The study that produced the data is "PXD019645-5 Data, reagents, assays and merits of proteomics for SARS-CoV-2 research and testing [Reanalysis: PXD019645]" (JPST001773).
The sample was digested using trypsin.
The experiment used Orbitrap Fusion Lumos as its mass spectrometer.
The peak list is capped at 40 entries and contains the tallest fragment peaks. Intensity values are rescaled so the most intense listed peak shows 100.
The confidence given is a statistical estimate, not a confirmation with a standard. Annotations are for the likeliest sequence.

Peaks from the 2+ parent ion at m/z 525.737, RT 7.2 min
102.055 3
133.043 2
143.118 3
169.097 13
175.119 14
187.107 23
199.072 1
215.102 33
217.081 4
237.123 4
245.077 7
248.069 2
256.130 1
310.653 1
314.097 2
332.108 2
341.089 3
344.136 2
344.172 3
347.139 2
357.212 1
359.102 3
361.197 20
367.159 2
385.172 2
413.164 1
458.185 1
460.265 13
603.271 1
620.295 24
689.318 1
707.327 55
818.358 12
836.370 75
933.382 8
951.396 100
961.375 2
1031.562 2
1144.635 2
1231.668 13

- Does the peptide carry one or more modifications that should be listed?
  Yes, it bears carbamidomethylation on C5.

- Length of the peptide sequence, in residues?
  Peptide length = 8 residues.

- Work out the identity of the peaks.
  175.119 [y1] | 361.197 [y2] | 460.265 [y3] | 620.295 [y4] | 310.653 [y4++] | 707.327 [y5] | 836.370 [y6] | 951.396 [y7] | 215.102 [b2] | 344.172 [y2-NH3] | 603.271 [y4-NH3] | 689.318 [y5-H2O] | 818.358 [y6-H2O] | 933.382 [y7-H2O] | 413.164 [b4-H2O] | 187.107 [a2] | 199.072 [internal ES-H2O] | 217.081 [internal ES] | 245.077 [internal DE] | 248.069 [internal SC[Carbamidomethyl]] | 314.097 [internal DES-H2O] | 332.108 [internal DES] | 347.139 [internal SC[Carbamidomethyl]V] | 102.055 [imm(E)] | 133.043 [imm(C(cam))]

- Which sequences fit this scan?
  VDESC[Carbamidomethyl]VWR
Probability: 99%
Runners-up: none found